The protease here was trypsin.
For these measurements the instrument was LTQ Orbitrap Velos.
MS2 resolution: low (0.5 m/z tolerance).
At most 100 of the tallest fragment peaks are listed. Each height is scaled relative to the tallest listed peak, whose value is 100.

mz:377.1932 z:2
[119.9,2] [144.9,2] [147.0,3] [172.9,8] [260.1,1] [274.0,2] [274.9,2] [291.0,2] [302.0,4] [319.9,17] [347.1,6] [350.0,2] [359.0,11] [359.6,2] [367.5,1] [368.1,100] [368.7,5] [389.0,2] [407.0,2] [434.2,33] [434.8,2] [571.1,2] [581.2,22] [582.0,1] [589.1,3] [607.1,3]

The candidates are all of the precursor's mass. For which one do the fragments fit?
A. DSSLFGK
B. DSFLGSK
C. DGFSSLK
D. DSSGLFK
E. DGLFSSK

C, that is, DGFSSLK.

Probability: 0.99
Identified fragments: y1 147.0 | y2 260.1 | y3 347.1 | y4 434.2 | y5 581.2 | b2 172.9 | b3 319.9 | b6 607.1 | b3-18 302.0 | b4-18 389.0 | b6-18 589.1 | a2 144.9 | precursor-18^2 368.1 | imm(F) 119.9 | y5 iso1 582.0